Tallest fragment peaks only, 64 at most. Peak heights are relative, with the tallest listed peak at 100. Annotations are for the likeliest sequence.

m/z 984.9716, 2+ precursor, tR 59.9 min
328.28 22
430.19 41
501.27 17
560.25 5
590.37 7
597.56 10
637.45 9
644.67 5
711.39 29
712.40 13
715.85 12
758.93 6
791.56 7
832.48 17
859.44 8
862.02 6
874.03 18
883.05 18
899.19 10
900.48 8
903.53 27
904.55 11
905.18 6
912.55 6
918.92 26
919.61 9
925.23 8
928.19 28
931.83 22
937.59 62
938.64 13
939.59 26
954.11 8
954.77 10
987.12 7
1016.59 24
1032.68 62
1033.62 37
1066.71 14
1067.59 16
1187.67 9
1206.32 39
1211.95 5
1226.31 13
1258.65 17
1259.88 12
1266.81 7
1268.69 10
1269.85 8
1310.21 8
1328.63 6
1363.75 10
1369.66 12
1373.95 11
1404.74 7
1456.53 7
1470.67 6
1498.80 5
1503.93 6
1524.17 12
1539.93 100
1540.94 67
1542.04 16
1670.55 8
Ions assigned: y4 (430.19); y5 (501.27); y7 (711.39); y9 (937.59); y10 (1066.71); y12 (1266.81); b8 (832.48); b9 (903.53); b10 (1032.68); b12 (1258.65); b15 (1539.93); b17 2+ (883.05); y9-H2O (919.61); y13-H2O (1404.74); y7 M+1 (712.40); b9 M+1 (904.55); y9 M+1 (938.64); b10 M+1 (1033.62); b15 M+1 (1540.94)
Putative IDs:
- GITGAM(ox)REAEPEPLAPQAD - 0.99
Mass error: +1.4 ppm
Explained intensity: 52%
Bonds covered: 8 of 18
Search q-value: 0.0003
From protein: Metal-binding protein (FQA18_03215, A0A558GE36)
Species: Haloferax volcanii
Residues whose order the peaks leave open: G1-R7, P11-E12, P13-L14, P16-Q17, A18-D19

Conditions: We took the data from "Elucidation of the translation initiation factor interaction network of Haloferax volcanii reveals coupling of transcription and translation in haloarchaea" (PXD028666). The sample analysed here came from Haloferax volcanii. The proteins had been digested by trypsin. Mass spectrometer LTQ Orbitrap Velos, fragmentation CID. MS2 resolution: low (0.5 m/z tolerance).